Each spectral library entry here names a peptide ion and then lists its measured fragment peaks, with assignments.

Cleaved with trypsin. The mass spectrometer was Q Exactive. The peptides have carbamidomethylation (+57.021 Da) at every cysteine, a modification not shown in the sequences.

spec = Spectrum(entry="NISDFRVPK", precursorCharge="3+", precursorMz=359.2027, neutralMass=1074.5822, peak_list={101.0709: 15, 102.0558: 3, 115.0871: 4, 120.0814: (18, "F immonium"), 129.1026: (36, "y1-H2O"), 130.0867: (20, "y1-NH3"), 141.1025: 9, 142.1232: 5, 147.1133: (41, "y1"), 155.1186: 8, 157.0614: 5, 166.0865: 4, 169.1338: 8, 175.1192: 5, 183.1137: 8, 187.1445: 100, 197.1288: 7, 199.1816: 8, 200.1400: (16, "a2"), 201.1237: 5, 215.1396: 43, 228.1347: (6, "b2"), 229.1186: 4, 242.1864: 5, 243.1345: 40, 244.1660: (10, "y2"), 246.1465: 3, 260.1976: 30, 285.2299: 10, 287.1505: 4, 304.1785: 8, 356.2188: 8, 373.2820: 6, 375.2520: 4, 403.2455: (7, "int(FRV)"), 484.3130: 7, 502.3231: 15, 506.2365: (15, "int(SDFR)"), 646.4034: (27, "y5"), 699.3082: 8})
Conf.: 99%

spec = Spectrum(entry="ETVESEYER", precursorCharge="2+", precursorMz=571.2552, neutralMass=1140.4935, peak_list={102.0555: (20, "a1"), 110.0719: 7, 110.3905: 3, 116.0717: 5, 120.0811: 4, 129.1027: 7, 136.0756: (19, "Y immonium"), 140.0710: 31, 158.0812: 12, 158.9642: 3, 167.0814: 4, 168.0661: 4, 173.1282: (17, "int(TV-CO)"), 175.1190: (46, "y1"), 185.0917: 18, 189.0876: (4, "int(ES-CO)"), 195.0767: 18, 201.1240: (18, "int(TV)"), 203.1025: (14, "a2"), 213.0870: (27, "b2-H2O"), 217.0817: (7, "int(ES)"), 229.1182: (6, "int(VE)"), 231.0976: (12, "b2"), 266.1504: 11, 269.1261: 6, 273.6151: 3, 293.1133: (5, "int(EY)"), 294.1450: 8, 304.1629: (6, "y2"), 312.1560: (7, "b3-H2O"), 351.2808: 3, 450.2016: (8, "y3-NH3"), 461.8977: 4, 467.2263: (30, "y3"), 596.2596: (7, "y4"), 683.2969: (100, "y5"), 794.3289: (25, "y6-H2O"), 812.3417: (75, "y6"), 911.4171: (30, "y7"), 998.9589: 4})
Conf.: 99%

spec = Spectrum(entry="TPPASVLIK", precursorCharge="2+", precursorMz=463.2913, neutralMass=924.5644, peak_list={120.0814: 7, 126.0552: 5, 127.0870: 7, 129.1027: (19, "y1-H2O"), 130.0869: (21, "y1-NH3"), 141.1024: (10, "int(PA-CO)"), 147.1130: (32, "y1"), 153.1028: 12, 155.0818: 6, 169.0978: (14, "int(PA)"), 171.1133: (100, "a2"), 187.1077: (6, "int(SV)"), 199.1083: (22, "b2"), 199.1808: 4, 238.1198: (17, "int(PAS-H2O)"), 240.1339: (5, "int(ASV-H2O)"), 256.1301: (30, "int(PAS)"), 258.1450: (4, "int(ASV)"), 260.1982: (14, "y2"), 266.1507: (4, "int(PPA)"), 300.1922: (12, "int(SVL)"), 309.1932: 7, 327.2040: 17, 337.1885: 34, 353.1378: 4, 353.6329: 5, 355.1982: (47, "int(PASV)"), 371.2279: (6, "int(ASVL)"), 373.2820: (14, "y3"), 440.2882: 21, 450.2723: 14, 452.2509: (9, "int(PPASV)"), 468.2828: (45, "int(PASVL)"), 559.3871: (10, "y5"), 563.3562: 4, 565.3356: (15, "int(PPASVL)"), 581.3647: (9, "int(PASVLI)"), 630.4216: (13, "y6"), 727.4771: (96, "y7"), 824.5319: (25, "y8")})
Conf.: 99%